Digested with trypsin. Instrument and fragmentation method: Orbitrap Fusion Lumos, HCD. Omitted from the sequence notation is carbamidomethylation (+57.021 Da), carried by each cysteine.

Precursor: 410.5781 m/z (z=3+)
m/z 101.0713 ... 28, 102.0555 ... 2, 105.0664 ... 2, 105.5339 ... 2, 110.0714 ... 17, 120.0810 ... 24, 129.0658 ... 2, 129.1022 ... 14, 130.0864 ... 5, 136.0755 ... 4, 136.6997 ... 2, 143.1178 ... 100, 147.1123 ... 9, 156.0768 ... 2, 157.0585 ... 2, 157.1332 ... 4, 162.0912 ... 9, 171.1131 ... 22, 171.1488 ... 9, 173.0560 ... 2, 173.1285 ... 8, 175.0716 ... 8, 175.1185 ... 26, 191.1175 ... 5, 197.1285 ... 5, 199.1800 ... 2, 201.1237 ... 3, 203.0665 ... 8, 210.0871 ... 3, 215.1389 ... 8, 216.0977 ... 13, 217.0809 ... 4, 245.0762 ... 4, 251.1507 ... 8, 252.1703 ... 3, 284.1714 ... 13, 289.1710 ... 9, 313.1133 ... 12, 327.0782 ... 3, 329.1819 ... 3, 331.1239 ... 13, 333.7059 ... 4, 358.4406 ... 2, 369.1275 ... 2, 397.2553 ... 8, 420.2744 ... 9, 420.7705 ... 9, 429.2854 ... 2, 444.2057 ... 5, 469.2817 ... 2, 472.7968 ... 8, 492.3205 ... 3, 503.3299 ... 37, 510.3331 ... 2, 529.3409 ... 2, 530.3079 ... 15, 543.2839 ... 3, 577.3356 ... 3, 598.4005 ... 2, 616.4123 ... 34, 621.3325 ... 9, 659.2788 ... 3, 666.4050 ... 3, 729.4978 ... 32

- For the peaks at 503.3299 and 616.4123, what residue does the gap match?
  Subtraction gives 113.0824, which matches the residue mass of leucine or isoleucine (L/I) (113.0841).

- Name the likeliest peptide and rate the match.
  GLDSQLISLKR [near certain, 99%]

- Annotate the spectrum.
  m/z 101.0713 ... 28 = immonium Q, 102.0555 ... 2 = unassigned, 105.0664 ... 2 = unassigned, 105.5339 ... 2 = unassigned, 110.0714 ... 17 = unassigned, 120.0810 ... 24 = unassigned, 129.0658 ... 2 = unassigned, 129.1022 ... 14 = unassigned, 130.0864 ... 5 = unassigned, 136.0755 ... 4 = unassigned, 136.6997 ... 2 = unassigned, 143.1178 ... 100 = a2, 147.1123 ... 9 = unassigned, 156.0768 ... 2 = unassigned, 157.0585 ... 2 = unassigned, 157.1332 ... 4 = unassigned, 162.0912 ... 9 = unassigned, 171.1131 ... 22 = b2, 171.1488 ... 9 = unassigned, 173.0560 ... 2 = unassigned, 173.1285 ... 8 = internal IS-CO, 175.0716 ... 8 = internal DS-CO, 175.1185 ... 26 = y1, 191.1175 ... 5 = unassigned, 197.1285 ... 5 = unassigned, 199.1800 ... 2 = unassigned, 201.1237 ... 3 = internal IS, 203.0665 ... 8 = internal DS, 210.0871 ... 3 = unassigned, 215.1389 ... 8 = unassigned, 216.0977 ... 13 = internal SQ, 217.0809 ... 4 = unassigned, 245.0762 ... 4 = unassigned, 251.1507 ... 8 = unassigned, 252.1703 ... 3 = y4(2+), 284.1714 ... 13 = unassigned, 289.1710 ... 9 = unassigned, 313.1133 ... 12 = internal DSQ-H2O, 327.0782 ... 3 = unassigned, 329.1819 ... 3 = internal SQL, 331.1239 ... 13 = internal DSQ, 333.7059 ... 4 = unassigned, 358.4406 ... 2 = unassigned, 369.1275 ... 2 = unassigned, 397.2553 ... 8 = unassigned, 420.2744 ... 9 = y7-H2O(2+), 420.7705 ... 9 = y7-NH3(2+), 429.2854 ... 2 = y7(2+), 444.2057 ... 5 = internal LDSQ, 469.2817 ... 2 = unassigned, 472.7968 ... 8 = y8(2+), 492.3205 ... 3 = unassigned, 503.3299 ... 37 = y4, 510.3331 ... 2 = unassigned, 529.3409 ... 2 = unassigned, 530.3079 ... 15 = y9(2+), 543.2839 ... 3 = unassigned, 577.3356 ... 3 = unassigned, 598.4005 ... 2 = y5-H2O, 616.4123 ... 34 = y5, 621.3325 ... 9 = unassigned, 659.2788 ... 3 = unassigned, 666.4050 ... 3 = unassigned, 729.4978 ... 32 = y6

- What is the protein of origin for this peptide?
  REST corepressor 2 (Rcor2, Q8C796), residues 286 to 296.

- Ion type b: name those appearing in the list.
  b2.

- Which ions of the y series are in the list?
  y1, y4, y5, y6, y7, y8 and y9.